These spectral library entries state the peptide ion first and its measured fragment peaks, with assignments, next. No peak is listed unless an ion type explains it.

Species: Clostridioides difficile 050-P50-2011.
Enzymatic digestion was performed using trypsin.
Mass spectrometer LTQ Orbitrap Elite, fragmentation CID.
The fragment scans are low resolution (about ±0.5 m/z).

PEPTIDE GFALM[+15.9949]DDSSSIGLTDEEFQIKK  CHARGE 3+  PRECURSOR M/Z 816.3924
276.1/5[b3] 536.3/3[b5] 687.2/11[y18+++] 725.0/42[y19+++] 748.7/43[y20+++] 754.6/4[y13++] 798.0/11[y14++] 841.7/11[y15++] 899.2/12[y16++] 956.7/60[y17++]
1030.3/100[y18++ or b19++] 1086.8/31[y19++ or b20++] 1122.3/23[y20++]
Probability correct: 99%

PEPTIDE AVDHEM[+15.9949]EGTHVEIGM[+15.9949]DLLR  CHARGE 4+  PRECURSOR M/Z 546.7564
288.2/17[y2] 332.2/12[y5++] 401.3/11[y3] 516.3/37[y4] 517.4/12[y4 iso1] 531.7/22[y9++] 650.6/6[y11++] 672.3/100[y17+++] 676.6/29[b12++] 720.2/15[y6]
732.7/18[b13++] 761.6/83[b14++] 892.6/31[b16++]
Probability correct: 99%

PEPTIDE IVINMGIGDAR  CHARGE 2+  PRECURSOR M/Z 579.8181
185.1/21[a2] 213.1/18[b2] 246.2/27[y2] 418.1/63[y4] 440.3/15[b4] 473.6/71[y9++] 553.3/16[b5-H2O] 570.6/99[precursor-H2O++] 588.3/72[y6] 589.3/25[y6 iso1]
702.3/20[y7-NH3] 719.4/28[y7] 741.4/23[b7] 833.4/73[y8] 834.4/19[y8 iso1] 913.4/20[b9] 946.5/100[y9] 947.6/37[y9 iso1]
Probability correct: 99%

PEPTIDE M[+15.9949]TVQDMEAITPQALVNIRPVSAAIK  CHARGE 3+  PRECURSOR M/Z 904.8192
348.2/5[b3] 640.8/6[y12++] 789.2/78[y15++ or y22+++] 839.8/100[y16++] 851.5/7[b7] 871.0/10[b16-H2O++] 887.0/12[y17-H2O++] 896.3/32[y17++] 931.9/54[y18++] 996.4/54[y19++]
1035.6/10[b9] 1036.6/4[b9 iso1] 1061.9/30[y20++] 1119.1/24[y21++] 1183.4/86[y22++] 1218.4/13[b23-H2O++] 1233.1/20[y23++]
Probability correct: 99%